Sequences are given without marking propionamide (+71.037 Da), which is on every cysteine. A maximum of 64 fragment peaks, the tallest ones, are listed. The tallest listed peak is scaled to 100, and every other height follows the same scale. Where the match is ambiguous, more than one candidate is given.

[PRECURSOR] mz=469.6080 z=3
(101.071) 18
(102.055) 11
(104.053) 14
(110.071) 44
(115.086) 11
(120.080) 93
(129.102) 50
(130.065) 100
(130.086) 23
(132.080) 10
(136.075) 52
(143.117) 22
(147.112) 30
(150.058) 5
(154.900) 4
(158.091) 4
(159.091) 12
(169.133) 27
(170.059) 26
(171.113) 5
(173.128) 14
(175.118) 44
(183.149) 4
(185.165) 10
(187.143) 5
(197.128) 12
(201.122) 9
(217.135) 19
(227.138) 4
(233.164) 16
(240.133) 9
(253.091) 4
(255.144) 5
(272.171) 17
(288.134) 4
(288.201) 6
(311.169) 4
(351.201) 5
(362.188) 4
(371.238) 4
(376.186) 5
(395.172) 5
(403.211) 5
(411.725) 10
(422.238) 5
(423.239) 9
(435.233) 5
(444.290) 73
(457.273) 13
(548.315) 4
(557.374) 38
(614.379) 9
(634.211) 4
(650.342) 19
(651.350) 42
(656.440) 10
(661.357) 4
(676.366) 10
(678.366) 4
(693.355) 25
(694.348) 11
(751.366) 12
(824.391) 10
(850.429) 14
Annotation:
m/z 102.055: imm. E
m/z 110.071: imm. H
m/z 158.091: y1-NH3
m/z 175.118: y1
m/z 376.186: b7++
m/z 444.290: y4
m/z 557.374: y5
m/z 656.440: y6
m/z 751.366: b7
m/z 850.429: b8
Top hit: AKDHGLEVLGLVR [fairly confident, 90%]
Precursor mass error: -1.4 ppm
Intensity explained: 23%
Organism: Homo sapiens
Measured neutral mass: 1405.802 Da
Residues the ladder does not order: A1-E7, G10-V12

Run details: Source organism: Homo sapiens. Sample conditions: material: brain tissue, Brodmann area 39; extract: sarkosyl-insoluble fraction; clinical group: corticobasal degeneration. Proteolysis: trypsin. Instrument: Q Exactive HF (fragmentation by HCD).